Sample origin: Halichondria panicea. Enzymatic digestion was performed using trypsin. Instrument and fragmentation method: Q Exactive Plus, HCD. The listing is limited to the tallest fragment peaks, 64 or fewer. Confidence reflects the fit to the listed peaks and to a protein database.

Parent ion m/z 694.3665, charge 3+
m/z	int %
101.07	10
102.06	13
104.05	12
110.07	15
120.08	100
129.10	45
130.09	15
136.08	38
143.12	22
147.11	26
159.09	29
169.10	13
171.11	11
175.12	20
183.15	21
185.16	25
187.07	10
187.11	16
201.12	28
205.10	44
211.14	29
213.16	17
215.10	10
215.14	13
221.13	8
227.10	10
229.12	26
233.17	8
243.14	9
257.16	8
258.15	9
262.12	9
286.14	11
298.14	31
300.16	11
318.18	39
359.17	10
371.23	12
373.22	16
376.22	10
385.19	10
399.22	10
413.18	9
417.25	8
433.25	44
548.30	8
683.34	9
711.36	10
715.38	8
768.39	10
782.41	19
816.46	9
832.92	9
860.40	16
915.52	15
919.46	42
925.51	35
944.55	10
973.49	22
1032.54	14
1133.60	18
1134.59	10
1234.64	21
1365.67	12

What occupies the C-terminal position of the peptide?
Lysine, K.

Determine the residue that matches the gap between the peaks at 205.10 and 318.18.
The gap is 113.08, which matches leucine or isoleucine (L/I), residue mass 113.08.

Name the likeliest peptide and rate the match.
FGIVEGLMTTIHAYTATQK
Match confidence: very strong

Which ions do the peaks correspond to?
[(147.11, "y(1)"), (376.22, "y(3)"), (548.30, "y(5)"), (711.36, "y(6)"), (782.41, "y(7)"), (919.46, "y(8)"), (1032.54, "y(9)"), (1133.60, "y(10)"), (1234.64, "y(11)"), (1365.67, "y(12)"), (683.34, "y(12)++"), (768.39, "y(14)++"), (832.92, "y(15)++"), (205.10, "b(2)"), (318.18, "b(3)"), (417.25, "b(4)"), (129.10, "y(1)-H2O"), (130.09, "y(1)-NH3"), (257.16, "y(2)-H2O"), (258.15, "y(2)-NH3"), (143.12, "int GI-CO"), (171.11, "int GI"), (185.16, "int IV-CO"), (187.07, "int EG"), (201.12, "int VE-CO"), (213.16, "int IV"), (215.14, "int TI"), (229.12, "int VE"), (286.14, "int VEG"), (300.16, "int EGL"), (399.22, "int GIVE"), (101.07, "immonium Q"), (102.06, "immonium E"), (104.05, "immonium M"), (110.07, "immonium H"), (120.08, "immonium F"), (136.08, "immonium Y")]

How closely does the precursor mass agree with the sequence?
Theory gives m/z 694.3627; the error is then +5.5 ppm.

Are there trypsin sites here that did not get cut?
No missed cleavages.